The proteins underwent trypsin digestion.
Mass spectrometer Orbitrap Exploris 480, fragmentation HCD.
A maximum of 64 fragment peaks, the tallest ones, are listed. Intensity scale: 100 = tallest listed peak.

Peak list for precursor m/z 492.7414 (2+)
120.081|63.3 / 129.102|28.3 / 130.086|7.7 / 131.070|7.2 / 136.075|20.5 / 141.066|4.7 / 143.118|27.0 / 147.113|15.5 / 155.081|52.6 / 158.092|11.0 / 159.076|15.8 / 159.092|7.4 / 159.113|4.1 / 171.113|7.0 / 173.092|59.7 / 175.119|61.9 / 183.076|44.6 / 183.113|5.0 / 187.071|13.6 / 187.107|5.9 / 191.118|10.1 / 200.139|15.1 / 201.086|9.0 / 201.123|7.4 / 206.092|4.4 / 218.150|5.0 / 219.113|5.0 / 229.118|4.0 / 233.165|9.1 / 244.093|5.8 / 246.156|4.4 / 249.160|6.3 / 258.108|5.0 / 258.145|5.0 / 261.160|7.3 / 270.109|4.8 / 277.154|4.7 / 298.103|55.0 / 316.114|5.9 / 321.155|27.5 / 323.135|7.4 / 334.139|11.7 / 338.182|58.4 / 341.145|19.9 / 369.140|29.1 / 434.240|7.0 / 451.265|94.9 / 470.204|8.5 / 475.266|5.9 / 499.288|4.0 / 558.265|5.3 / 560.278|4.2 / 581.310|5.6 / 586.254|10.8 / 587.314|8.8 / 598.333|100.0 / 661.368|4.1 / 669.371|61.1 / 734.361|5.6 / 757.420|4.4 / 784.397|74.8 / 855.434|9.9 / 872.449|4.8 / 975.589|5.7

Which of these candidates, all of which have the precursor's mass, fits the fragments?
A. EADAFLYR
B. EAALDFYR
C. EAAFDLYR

Answer: A
The matched b and y ions number 9 for A, 5 for B and 6 for C.

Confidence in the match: confident
Annotated peaks:
- y1+, 175.119
- y2+, 338.182
- y3+, 451.265
- y4+, 598.333
- y5+, 669.371
- y6+, 784.397
- y7+, 855.434
- b2+, 201.086
- b3+, 316.114
- y1-NH3+, 158.092
- y2-NH3+, 321.155
- y3-NH3+, 434.240
- y4-NH3+, 581.310
- b2-H2O+, 183.076
- b3-H2O+, 298.103
- b4-H2O+, 369.140
- a2+, 173.092
- internal-AD-CO, 159.076
- internal-AD, 187.071
- internal-AF-CO, 191.118
- internal-AF, 219.113
- internal-FL-CO, 233.165
- internal-LY-CO, 249.160
- internal-ADA, 258.108
- internal-FL, 261.160
- internal-LY, 277.154
- internal-DAF, 334.139
- F immonium, 120.081
- Y immonium, 136.075